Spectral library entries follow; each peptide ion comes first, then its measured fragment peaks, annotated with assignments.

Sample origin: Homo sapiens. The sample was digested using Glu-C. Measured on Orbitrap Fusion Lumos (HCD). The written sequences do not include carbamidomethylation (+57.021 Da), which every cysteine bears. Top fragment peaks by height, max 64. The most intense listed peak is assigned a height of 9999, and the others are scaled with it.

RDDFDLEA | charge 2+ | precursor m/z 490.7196
-----
add_peak(84.045, 2246) immonium E-H2O
add_peak(84.081, 3552)
add_peak(86.097, 5810) immonium L/I
add_peak(87.056, 292)
add_peak(88.039, 482) immonium D
add_peak(90.055, 1290) y1
add_peak(101.071, 425)
add_peak(101.108, 181)
add_peak(102.055, 3823) immonium E
add_peak(110.071, 1149)
add_peak(115.087, 259)
add_peak(120.081, 1349) immonium F
add_peak(122.081, 214)
add_peak(127.087, 235)
add_peak(129.066, 190)
add_peak(129.102, 6991)
add_peak(130.050, 770)
add_peak(136.076, 867)
add_peak(141.103, 261)
add_peak(143.118, 335)
add_peak(148.061, 1189)
add_peak(155.082, 283)
add_peak(159.092, 187)
add_peak(169.097, 281)
add_peak(169.134, 173)
add_peak(171.113, 266)
add_peak(173.092, 212)
add_peak(173.129, 353)
add_peak(178.248, 403)
add_peak(178.258, 1515)
add_peak(183.113, 227)
add_peak(183.149, 485)
add_peak(185.129, 223)
add_peak(185.165, 217)
add_peak(186.124, 299)
add_peak(187.144, 171)
add_peak(200.139, 391)
add_peak(201.087, 2785) y2-H2O
add_peak(201.124, 455) int(DL-CO)
add_peak(211.144, 330)
add_peak(219.098, 267) y2
add_peak(225.147, 290)
add_peak(226.155, 609)
add_peak(229.119, 182) int(DL)
add_peak(230.114, 336)
add_peak(243.134, 362) int(LE)
add_peak(261.145, 254)
add_peak(387.163, 830) b3
add_peak(420.993, 183)
add_peak(534.232, 641) b4
add_peak(551.256, 190)
add_peak(556.031, 252)
add_peak(624.862, 210)
add_peak(632.233, 186) b5-NH3
add_peak(649.258, 9999) b5
add_peak(664.403, 179)
add_peak(717.424, 206)
add_peak(734.347, 392) a6
add_peak(762.342, 4411) b6
add_peak(777.431, 468)
add_peak(804.427, 240)
add_peak(805.426, 787)
add_peak(863.390, 387) a7
add_peak(891.384, 1072) b7
-----
Conf.: confident, 99%

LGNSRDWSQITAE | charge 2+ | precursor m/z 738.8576
-----
add_peak(101.071, 1520) immonium Q
add_peak(110.071, 1366)
add_peak(120.081, 1517)
add_peak(129.102, 4519)
add_peak(130.050, 642) y1-H2O
add_peak(130.065, 1127)
add_peak(136.076, 2113)
add_peak(145.097, 2126) int(TA-CO)
add_peak(148.061, 4924) y1
add_peak(159.092, 955) immonium W
add_peak(171.113, 620) b2
add_peak(173.092, 3969) int(TA)
add_peak(178.251, 1776)
add_peak(178.261, 932)
add_peak(183.149, 721)
add_peak(187.144, 666) int(IT-CO)
add_peak(197.129, 1139) int(IT-H2O)
add_peak(214.155, 1142) int(QI-CO)
add_peak(215.139, 1221) int(IT)
add_peak(216.098, 1186) int(SQ)
add_peak(219.098, 4567) y2
add_peak(242.150, 1929) int(QI)
add_peak(245.114, 1146)
add_peak(247.129, 1044)
add_peak(251.103, 613)
add_peak(268.166, 1105)
add_peak(302.135, 920) y3-H2O
add_peak(311.172, 1070) int(SQI-H2O)
add_peak(320.146, 2173) y3
add_peak(329.182, 1174) int(SQI)
add_peak(361.188, 799)
add_peak(457.207, 614)
add_peak(458.221, 759)
add_peak(466.205, 596)
add_peak(467.232, 1076)
add_peak(500.240, 766)
add_peak(508.750, 892)
add_peak(513.742, 1705) b9-H2O 2+
add_peak(522.747, 2798) b9 2+
add_peak(528.293, 604) b5
add_peak(556.778, 809)
add_peak(565.292, 835)
add_peak(620.808, 1979) b11-H2O 2+
add_peak(629.814, 1808) b11 2+
add_peak(643.319, 1016) b6
add_peak(716.314, 618)
add_peak(720.361, 973)
add_peak(721.360, 1256)
add_peak(730.940, 889)
add_peak(829.396, 1695) b7
add_peak(855.806, 602)
add_peak(879.820, 718)
add_peak(898.417, 832) b8-H2O
add_peak(916.429, 2247) b8
add_peak(931.403, 1199)
add_peak(1016.492, 1517) a9
add_peak(1044.487, 9999) b9
add_peak(1127.525, 872)
add_peak(1129.576, 4433) a10
add_peak(1157.570, 6137) b10
add_peak(1214.596, 598)
add_peak(1230.617, 648) a11
add_peak(1240.617, 604) b11-H2O
add_peak(1258.618, 1645) b11
-----
Conf.: confident, 99%

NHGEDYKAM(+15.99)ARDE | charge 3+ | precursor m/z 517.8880
-----
add_peak(110.071, 2497) immonium H
add_peak(119.082, 984)
add_peak(129.102, 9999)
add_peak(136.076, 1263) immonium Y
add_peak(148.061, 1825) y1
add_peak(178.249, 1230)
add_peak(178.259, 2308)
add_peak(185.165, 1310)
add_peak(187.144, 1727)
add_peak(195.077, 749)
add_peak(215.139, 1114)
add_peak(221.084, 1534)
add_peak(225.043, 1072)
add_peak(230.114, 964)
add_peak(235.082, 2451) b2-NH3
add_peak(239.095, 2103)
add_peak(252.109, 3402) b2
add_peak(302.098, 840) int(GED)
add_peak(418.701, 733) y7 2+
add_peak(433.777, 833)
add_peak(441.209, 1093)
add_peak(446.882, 1718)
add_peak(453.768, 1220)
add_peak(468.233, 1620) y8-CH4SO 2+
add_peak(469.296, 1310)
add_peak(479.874, 1732) y12 3+
add_peak(482.304, 1054)
add_peak(483.203, 832)
add_peak(490.226, 1082) y4
add_peak(496.556, 776) parent-CH4SO 3+
add_peak(496.891, 843) parent-CH4SO 3+ isotope
add_peak(500.233, 2860) y8 2+
add_peak(500.533, 983)
add_peak(503.825, 1980)
add_peak(506.538, 2095)
add_peak(508.817, 848)
add_peak(509.777, 791)
add_peak(512.214, 1435) parent-NH3 3+
add_peak(536.174, 1385) b5-NH3
add_peak(553.201, 2889) b5
add_peak(573.262, 1329) y5-CH4SO
add_peak(573.991, 758)
add_peak(574.320, 873)
add_peak(579.995, 2920)
add_peak(599.337, 1102)
add_peak(608.005, 1174)
add_peak(612.875, 1677)
add_peak(613.678, 3607)
add_peak(618.779, 1952) y11-CH4SO 2+
add_peak(637.262, 1466) y5
add_peak(644.300, 4140) y6-CH4SO
add_peak(650.692, 1182)
add_peak(650.778, 2768) y11 2+
add_peak(656.363, 741)
add_peak(669.819, 1891)
add_peak(670.319, 2053)
add_peak(676.922, 761)
add_peak(677.425, 869)
add_peak(705.317, 1413)
add_peak(708.299, 4738) y6
add_peak(716.266, 940) b6
add_peak(820.344, 4940)
add_peak(836.390, 711) y7
add_peak(921.391, 2849)
-----
Conf.: confident, 99%